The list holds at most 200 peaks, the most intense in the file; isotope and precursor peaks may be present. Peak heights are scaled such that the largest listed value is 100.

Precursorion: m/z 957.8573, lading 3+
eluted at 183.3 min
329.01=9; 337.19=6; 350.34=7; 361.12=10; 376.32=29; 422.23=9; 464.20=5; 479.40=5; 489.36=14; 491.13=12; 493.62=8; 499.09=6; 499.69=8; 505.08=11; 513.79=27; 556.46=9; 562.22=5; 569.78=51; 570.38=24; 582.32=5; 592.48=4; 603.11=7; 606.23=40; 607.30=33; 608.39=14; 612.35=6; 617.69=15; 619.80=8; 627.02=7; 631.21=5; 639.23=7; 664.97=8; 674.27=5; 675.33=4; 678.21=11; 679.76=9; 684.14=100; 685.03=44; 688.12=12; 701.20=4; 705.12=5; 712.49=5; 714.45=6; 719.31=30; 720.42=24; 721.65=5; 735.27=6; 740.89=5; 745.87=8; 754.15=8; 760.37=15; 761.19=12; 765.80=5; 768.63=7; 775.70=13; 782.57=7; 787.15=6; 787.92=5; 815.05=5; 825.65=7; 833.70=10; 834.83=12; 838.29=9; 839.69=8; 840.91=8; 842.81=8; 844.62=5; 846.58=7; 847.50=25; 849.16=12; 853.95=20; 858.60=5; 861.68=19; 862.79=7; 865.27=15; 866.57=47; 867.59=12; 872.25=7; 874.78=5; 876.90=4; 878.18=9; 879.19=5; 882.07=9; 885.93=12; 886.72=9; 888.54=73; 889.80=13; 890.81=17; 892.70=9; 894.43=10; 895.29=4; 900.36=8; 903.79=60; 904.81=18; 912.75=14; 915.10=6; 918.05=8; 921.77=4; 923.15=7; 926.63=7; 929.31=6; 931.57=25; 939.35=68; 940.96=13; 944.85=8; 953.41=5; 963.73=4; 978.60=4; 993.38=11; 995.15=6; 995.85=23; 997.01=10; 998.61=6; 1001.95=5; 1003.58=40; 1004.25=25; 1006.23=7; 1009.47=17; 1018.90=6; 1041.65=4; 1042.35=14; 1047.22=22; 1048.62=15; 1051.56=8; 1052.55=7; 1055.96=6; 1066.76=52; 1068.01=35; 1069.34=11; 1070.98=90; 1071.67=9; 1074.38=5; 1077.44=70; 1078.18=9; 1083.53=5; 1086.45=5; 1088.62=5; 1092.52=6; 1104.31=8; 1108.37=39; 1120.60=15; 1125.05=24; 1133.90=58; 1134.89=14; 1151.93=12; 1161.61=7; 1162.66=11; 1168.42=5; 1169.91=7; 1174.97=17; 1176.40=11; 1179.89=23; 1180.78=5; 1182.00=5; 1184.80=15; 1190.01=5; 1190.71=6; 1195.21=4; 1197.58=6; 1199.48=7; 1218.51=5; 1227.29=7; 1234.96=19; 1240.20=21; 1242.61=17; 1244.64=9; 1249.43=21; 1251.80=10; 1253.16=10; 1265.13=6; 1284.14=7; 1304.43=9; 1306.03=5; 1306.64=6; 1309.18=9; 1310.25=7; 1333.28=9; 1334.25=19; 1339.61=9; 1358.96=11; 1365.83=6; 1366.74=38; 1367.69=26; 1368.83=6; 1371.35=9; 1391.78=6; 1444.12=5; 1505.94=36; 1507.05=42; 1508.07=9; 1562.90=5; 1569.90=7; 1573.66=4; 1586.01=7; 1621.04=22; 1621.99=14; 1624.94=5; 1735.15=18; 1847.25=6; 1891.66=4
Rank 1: [+229.1629]-DFDAPLHLLDPTQLAEFLTEK[+229.1629]
Confidence in the match: secure, 99%
Competing matches: none close
Modified residues: a TMT 6/10/11-plex tag on the N-terminus and a TMT 6/10/11-plex tag on K21
Monoisotopic mass: 2870.5472 Da
Mass error: +1.0 ppm
Explained intensity: 36%
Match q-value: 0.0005
Protein: Uncharacterized protein (PAPYR_1039, A0ABQ8UXB4)
Position in protein: 42-62
Protein's organism: Paratrimastix pyriformis
Observed mass: 2870.550 Da
Peak labels: 376.32 [y1 +K[+229.1629]] | 606.23 [y3 +TE] | 719.31 [y4 +L] | 866.57 [y5 +F] | 1066.76 [y7 +AE] | 705.12 [y10^2 +TQL] | 1505.94 [y11 +P] | 1621.04 [y12 +D] | 1190.71 [y19^2] | 888.54 [b6] | 569.78 [b8^2 +HL] | 1251.80 [b9 +L] | 1366.74 [b10 +D] | 684.14 [b10^2] | 903.79 [b14^2] | 939.35 [b15^2 +A] | 1003.58 [b16^2 +E] | 1077.44 [b17^2 +F] | 1133.90 [b18^2 +L] | 978.60 [y6-17] | 1048.62 [y7-18] | 1162.66 [y8-17] | 1120.60 [b8-18] | 1068.01 [b17-18^2] | 1367.69 [b10 M+1] | 1507.05 [y11 M+1] | 1621.99 [y12 M+1]

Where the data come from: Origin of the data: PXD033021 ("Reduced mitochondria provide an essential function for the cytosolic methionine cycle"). Sample: Paratrimastix pyriformis. Conditions of this sample: material: cells; tmt channels: differential centrifugation subcellular fractions (LOPIT). Peptides were produced with trypsin as the protease. Mass spectrometer: Orbitrap Fusion. Fragmentation method: CID. Fragments were measured at unit resolution, so match them within 0.5 m/z.